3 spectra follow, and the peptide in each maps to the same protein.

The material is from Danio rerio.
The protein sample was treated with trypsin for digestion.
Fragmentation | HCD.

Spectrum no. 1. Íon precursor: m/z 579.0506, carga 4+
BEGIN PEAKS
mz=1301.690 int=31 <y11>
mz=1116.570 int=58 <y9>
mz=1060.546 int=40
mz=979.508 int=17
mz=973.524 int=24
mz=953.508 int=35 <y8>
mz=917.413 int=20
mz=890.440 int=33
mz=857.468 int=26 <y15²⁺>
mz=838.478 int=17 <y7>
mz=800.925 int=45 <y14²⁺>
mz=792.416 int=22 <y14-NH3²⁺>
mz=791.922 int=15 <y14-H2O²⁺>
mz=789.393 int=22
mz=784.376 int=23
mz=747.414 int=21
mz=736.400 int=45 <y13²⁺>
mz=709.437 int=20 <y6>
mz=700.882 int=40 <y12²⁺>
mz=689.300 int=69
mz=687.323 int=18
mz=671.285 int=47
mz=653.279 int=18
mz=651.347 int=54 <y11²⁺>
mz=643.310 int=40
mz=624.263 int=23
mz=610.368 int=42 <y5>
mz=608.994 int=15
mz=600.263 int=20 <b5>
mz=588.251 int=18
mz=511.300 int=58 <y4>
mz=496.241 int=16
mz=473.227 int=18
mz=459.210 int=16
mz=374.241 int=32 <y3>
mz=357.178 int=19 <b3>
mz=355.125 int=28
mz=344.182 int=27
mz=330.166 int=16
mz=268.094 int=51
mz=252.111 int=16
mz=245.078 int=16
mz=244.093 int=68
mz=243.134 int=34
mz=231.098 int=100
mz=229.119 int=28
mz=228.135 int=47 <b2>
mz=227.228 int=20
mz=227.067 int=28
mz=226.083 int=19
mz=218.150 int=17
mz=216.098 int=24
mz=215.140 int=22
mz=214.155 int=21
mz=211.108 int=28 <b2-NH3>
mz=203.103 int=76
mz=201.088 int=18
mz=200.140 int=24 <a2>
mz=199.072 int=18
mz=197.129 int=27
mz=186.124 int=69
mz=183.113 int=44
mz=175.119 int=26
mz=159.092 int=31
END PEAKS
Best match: LNEDQLEAVGKYDEVVHNLK (very strong)

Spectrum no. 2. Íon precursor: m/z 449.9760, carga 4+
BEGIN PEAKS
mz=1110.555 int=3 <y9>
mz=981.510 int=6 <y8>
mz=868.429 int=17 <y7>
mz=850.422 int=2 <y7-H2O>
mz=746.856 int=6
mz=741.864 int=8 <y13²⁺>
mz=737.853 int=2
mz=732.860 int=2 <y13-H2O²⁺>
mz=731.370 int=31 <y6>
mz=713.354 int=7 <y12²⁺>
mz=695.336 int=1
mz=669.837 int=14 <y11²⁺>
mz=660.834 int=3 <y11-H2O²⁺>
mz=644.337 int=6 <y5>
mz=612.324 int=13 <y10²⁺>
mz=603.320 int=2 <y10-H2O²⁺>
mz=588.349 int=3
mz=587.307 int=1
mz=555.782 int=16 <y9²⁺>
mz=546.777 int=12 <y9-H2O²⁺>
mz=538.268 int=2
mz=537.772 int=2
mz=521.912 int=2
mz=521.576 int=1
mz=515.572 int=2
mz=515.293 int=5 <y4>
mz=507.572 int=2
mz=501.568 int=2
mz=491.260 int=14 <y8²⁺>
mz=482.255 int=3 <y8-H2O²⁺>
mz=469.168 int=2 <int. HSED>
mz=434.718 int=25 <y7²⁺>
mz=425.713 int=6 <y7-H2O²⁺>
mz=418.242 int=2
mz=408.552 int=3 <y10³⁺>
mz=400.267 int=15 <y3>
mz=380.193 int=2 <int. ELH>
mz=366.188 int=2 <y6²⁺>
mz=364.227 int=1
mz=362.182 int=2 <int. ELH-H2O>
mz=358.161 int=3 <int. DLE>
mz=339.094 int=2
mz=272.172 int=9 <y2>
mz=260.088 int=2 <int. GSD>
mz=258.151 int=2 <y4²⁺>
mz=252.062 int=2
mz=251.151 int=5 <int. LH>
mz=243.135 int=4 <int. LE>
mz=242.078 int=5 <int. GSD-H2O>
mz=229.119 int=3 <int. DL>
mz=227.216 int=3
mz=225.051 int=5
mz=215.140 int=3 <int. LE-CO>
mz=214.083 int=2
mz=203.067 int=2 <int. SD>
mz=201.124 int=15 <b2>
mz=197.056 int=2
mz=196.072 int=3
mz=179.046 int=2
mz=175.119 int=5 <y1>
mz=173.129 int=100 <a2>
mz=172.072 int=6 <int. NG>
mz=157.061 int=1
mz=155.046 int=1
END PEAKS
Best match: SINGSDLELHSEDKPR (very strong)

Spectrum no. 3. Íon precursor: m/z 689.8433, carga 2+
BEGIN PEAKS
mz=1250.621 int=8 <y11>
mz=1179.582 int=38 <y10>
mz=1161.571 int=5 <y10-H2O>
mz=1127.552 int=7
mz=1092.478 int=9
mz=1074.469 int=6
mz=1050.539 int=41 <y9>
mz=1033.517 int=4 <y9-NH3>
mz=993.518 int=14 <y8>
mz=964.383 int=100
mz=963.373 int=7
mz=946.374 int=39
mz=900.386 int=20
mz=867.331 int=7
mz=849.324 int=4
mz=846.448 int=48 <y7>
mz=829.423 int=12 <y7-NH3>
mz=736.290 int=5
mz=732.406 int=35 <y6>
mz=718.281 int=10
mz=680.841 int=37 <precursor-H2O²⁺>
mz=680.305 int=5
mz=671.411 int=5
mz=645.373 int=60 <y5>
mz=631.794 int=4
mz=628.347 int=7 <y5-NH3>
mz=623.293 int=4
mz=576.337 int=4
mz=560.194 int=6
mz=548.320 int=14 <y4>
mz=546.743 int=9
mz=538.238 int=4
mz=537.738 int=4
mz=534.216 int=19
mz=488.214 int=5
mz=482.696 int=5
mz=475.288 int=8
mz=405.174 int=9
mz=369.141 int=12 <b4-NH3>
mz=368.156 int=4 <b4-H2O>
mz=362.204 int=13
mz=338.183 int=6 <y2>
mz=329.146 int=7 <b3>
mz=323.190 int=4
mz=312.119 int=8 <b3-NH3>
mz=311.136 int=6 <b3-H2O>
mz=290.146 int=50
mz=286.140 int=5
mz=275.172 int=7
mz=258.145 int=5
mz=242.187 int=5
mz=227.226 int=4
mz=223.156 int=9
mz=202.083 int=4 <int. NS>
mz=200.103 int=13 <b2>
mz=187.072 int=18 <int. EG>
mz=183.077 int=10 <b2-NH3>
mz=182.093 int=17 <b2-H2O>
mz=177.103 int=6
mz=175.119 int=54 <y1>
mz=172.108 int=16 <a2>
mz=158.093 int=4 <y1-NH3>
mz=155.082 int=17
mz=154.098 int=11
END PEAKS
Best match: QAEGFNSPPLYR (very strong)
Apparently also in the isolation window: DGIKPM(ox)WEDDR (2+), giving b3 286.140, y2 290.146, y3 405.174, y4 534.216, y6 867.331, y7 964.383, y8 1092.478

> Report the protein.
Caprin-2 (caprin2, Q5RJ80).

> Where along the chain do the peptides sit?
LNEDQLEAVGKYDEVVHNLK (97-116), SINGSDLELHSEDKPR (502-517), QAEGFNSPPLYR (519-530).

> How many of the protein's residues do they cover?
5% of the sequence (48 out of 914 residues).